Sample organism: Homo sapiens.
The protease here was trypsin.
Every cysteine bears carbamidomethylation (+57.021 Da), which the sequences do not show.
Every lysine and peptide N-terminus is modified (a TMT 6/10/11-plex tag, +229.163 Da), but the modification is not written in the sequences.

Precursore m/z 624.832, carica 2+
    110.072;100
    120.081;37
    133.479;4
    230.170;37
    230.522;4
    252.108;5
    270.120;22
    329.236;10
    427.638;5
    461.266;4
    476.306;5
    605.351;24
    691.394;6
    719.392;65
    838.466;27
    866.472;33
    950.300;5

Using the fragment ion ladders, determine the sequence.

The precursor ion at m/z 624.832 carries charge 2+, so its neutral mass is 1247.649 Da.

The b-ion series, read from the N-terminus, with a start of 1.007 (one proton):
b1 329.236: +328.229 = V with the terminal +229.16
b2 476.306: +147.070 = F
b3 605.351: +129.045 = E
b4 719.392: +114.041 = N
b5 866.472: +147.080 = F
Taking water and the last b ion from MH+ leaves 364.17 = a gap of unknown composition

These steps get as far as VFENF[gap 364.17], leaving the gaps open.

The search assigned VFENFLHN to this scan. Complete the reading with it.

LHN accounts for the 364.17 gap (calc. 364.186).
Its calculated mass is 1247.650 Da, and the precursor gives 1247.649.

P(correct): 99%
Interpreted peaks:
- Imm-H, 110.072
- Imm-F, 120.081
- tag ion, 230.170
- y2-H2O, 252.108
- y2, 270.120
- b1, 329.236
- b2, 476.306
- b3, 605.351
- a4, 691.394
- b4, 719.392
- a5, 838.466
- b5, 866.472